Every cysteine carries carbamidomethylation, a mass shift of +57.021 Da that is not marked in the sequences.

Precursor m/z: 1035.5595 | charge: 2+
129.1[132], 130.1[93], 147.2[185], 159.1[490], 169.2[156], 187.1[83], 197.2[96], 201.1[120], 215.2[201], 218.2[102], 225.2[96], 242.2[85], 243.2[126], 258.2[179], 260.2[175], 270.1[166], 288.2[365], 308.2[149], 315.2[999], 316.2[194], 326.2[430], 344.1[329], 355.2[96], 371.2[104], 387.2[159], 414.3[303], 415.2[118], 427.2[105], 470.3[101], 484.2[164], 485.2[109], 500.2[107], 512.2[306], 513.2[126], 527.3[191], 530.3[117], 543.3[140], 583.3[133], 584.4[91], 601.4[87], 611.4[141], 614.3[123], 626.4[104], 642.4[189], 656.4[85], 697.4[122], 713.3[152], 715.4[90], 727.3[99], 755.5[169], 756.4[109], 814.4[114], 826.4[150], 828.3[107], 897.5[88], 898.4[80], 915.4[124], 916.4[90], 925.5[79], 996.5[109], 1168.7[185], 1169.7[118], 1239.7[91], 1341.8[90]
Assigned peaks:
y1	147.2
y2	218.2
y3	315.2
y4	414.3
y5	527.3
y6	626.4
y7	697.4
y9	897.5
y10	996.5
y12	1168.7
y13	1239.7
b2	243.2
b3	344.1
b4	530.3
y1-H2O	129.1
y2-NH3	201.1
b2-H2O	225.2
b3-H2O	326.2
b4-H2O	512.2
b5-H2O	611.4
a2	215.2
a5	601.4
Imm-W	159.1
y4 isotope	415.2
b4-H2O isotope	513.2
y12 isotope	1169.7
Assignment: ELTWVTTAGDVEAAVLVPAK (99%)
Calculated monoisotopic mass: 2069.1045 Da
Intensity explained: 53%
Bonds covered: 14 of 19
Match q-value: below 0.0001
Measured neutral mass: 2069.104 Da
Residues whose order the peaks leave open: E1-L2, V5-T7, G9-D10, E12-A13

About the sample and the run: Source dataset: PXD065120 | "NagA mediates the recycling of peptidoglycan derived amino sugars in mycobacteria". Source organism: Mycolicibacterium smegmatis. Sample conditions: material: whole cells; medium: Middlebrook 7H9; time: mid-exponential phase (OD600 0.8); genotype: nagA deletion mutant. Proteolysis was carried out with trypsin. Data were collected on Orbitrap Fusion. Fragment tolerance: 0.5 m/z.